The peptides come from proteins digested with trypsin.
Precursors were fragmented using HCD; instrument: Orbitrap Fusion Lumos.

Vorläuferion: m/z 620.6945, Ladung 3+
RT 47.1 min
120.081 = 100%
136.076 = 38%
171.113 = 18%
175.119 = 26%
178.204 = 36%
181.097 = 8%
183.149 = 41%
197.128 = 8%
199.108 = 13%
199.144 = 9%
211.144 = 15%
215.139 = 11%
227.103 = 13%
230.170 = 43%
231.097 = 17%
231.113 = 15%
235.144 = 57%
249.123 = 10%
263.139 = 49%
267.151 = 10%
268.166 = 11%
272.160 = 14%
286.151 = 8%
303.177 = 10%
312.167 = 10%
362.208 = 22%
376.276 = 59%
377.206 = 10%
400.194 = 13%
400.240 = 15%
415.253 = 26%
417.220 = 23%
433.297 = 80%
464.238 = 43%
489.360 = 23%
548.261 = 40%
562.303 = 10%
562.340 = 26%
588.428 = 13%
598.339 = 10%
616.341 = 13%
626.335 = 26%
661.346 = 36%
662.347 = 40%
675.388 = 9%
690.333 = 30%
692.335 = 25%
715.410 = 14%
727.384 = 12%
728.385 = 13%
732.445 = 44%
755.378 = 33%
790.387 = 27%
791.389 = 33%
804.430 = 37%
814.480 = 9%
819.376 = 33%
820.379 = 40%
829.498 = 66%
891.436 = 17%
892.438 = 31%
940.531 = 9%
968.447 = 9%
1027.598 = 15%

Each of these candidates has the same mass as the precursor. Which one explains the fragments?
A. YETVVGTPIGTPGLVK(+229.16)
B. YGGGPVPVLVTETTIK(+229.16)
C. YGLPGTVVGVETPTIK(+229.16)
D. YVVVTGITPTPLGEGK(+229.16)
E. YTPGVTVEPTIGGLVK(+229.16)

D
Matched fragment ions of the b and y series: 2 for A, 3 for B, 2 for C, 9 for D and 2 for E.

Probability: 99%
Peak labels:
y(1) 376.276
y(2) 433.297
y(3) 562.340
y(5) 732.445
y(6) 829.498
y(6)++ 415.253
y(8) 1027.598
b(2) 263.139
b(3) 362.208
a(2) 235.144
PLG internal 268.166
TGI internal 272.160
Imm-Y 136.076
intact tag 230.170